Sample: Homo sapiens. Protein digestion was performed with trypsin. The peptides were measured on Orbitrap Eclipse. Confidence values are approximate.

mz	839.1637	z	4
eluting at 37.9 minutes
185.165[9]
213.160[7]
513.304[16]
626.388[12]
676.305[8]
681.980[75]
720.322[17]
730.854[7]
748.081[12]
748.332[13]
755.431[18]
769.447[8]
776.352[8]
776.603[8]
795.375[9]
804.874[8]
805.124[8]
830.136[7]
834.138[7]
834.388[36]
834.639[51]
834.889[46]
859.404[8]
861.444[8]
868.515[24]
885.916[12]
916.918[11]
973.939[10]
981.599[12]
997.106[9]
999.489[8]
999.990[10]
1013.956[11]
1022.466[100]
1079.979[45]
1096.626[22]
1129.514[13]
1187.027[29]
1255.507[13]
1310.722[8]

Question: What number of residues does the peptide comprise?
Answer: Number of residues: 30.

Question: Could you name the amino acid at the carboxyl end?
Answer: That is lysine (K).

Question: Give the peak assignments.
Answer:
mz,ion
1022.466,y18^2
681.980,y18^3
1079.979,y19^2
1187.027,y21^2
868.515,b8
1096.626,b10
755.431,b7
720.322,y19^3
513.304,b5
1129.514,y20^2
981.599,b9
626.388,b6
1013.956,y18-17^2
916.918,y16^2
973.939,y17^2
795.375,y14^2
185.165,a2
859.404,y15^2
861.444,y7
1310.722,b12
730.854,y13^2
213.160,b2

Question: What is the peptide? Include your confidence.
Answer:
1. LVSNVIELLDVDPNDQEEDGANIDLDSQRK 99%

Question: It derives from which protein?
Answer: 26S proteasome regulatory subunit 6A (PSMC3, P17980), residues 89 to 118.